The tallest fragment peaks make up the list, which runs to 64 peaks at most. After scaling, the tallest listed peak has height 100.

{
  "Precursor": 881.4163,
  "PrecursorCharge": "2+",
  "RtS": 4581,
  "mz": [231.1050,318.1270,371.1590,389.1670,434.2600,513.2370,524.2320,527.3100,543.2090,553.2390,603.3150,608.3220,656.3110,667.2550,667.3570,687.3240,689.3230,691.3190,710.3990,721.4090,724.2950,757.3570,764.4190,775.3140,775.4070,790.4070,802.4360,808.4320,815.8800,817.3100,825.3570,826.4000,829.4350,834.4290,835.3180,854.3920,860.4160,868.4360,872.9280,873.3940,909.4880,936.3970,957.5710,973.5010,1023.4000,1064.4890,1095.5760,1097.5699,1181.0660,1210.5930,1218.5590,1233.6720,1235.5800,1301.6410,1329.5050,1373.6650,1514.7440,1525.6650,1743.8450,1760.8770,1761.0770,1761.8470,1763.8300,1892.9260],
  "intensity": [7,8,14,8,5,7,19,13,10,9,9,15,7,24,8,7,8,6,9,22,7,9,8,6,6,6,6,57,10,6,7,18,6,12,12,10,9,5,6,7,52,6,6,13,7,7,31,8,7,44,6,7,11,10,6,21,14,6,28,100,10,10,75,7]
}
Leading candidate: TESAYDWTSLSSSSIK (prob. 99%)
Formula: C76H116N18O30 | Theoretical neutral mass: 1760.8105 Da | Protein: Ras-associated and pleckstrin homology domains-containing protein 1 (RAPH1, Q70E73) | Position in protein: 520-535 | Species: Homo sapiens | Order not shown by the fragments: T1-S3, S13-K16
Matched peaks: 808.43 = y8, 909.49 = y9, 1210.59 = y11, 1095.58 = y10, 667.26 = b6, 721.41 = y7, 1373.67 = y12, 608.32 = y6, 371.16 = b4-H2O, 835.32 = b7-H2O, 757.36 = y14-H2O++, 318.13 = b3, 389.17 = b4, 1023.40 = b9-H2O, 687.32 = y12++, 434.26 = y4

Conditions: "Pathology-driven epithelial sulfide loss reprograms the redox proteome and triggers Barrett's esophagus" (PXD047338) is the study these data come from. The sample was obtained from Homo sapiens. Sample details: material: esophageal biopsy. Digested with trypsin. Spectra were acquired on timsTOF Pro 2.